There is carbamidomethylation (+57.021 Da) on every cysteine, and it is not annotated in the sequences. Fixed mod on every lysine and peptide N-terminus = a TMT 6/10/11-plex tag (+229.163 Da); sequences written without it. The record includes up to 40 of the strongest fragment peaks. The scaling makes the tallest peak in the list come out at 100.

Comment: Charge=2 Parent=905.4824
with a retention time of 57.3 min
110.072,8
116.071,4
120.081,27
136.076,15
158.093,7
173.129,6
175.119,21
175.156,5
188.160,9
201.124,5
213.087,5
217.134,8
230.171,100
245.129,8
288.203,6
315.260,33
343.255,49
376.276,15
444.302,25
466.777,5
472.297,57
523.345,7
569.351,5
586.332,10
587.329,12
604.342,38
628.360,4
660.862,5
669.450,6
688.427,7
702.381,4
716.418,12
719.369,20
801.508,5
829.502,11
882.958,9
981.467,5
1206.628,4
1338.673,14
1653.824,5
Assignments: 175.119 y1+ +R, 288.203 y2+ +L, 604.342 y5+ +QTS, 719.369 y6+ +D, 981.467 y8+ +FD, 1338.673 y11+ +PFI, 343.255 b1+ +L, 472.297 b2+ +E, 569.351 b3+ +P, 716.418 b4+ +F, 829.502 b5+ +I, 1206.628 b8+ +FDD, 158.093 y1-NH3+, 586.332 y5-H2O+, 315.260 a1+, 444.302 a2+, 688.427 a4+, 801.508 a5+, 173.129 int. SL-CO, 201.124 int. SL, 217.134 int. PF-CO, 245.129 int. PF, 120.081 F immonium, 230.171 intact tag
Peptide candidates:
- LEPFIFDDQTSLR (0.99)
Chemical formula: C80[13C]4H129N18[15N]O25; Precursor error: -0.5 ppm; Matched intensity: 80%; Cleavages seen: 9 of 12; From protein: Toll-like receptor 3 (Tlr3, Q99MB1); Protein positions: 602-614; Organism: Mus musculus; Precursor neutral mass: 1808.950 Da

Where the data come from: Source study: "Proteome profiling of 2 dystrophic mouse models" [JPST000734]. Species sampled: Mus musculus. Sample details: strain: C57BL/6 background; material: tibialis anterior muscle; health: mixed: healthy and Duchenne muscular dystrophy models; multiplexed genotypes: wild type, mdx, mdx52 (3 mice each); fraction: IEF fraction 15. Protein cleavage by trypsin. Precursors were fragmented using HCD; instrument: Q Exactive.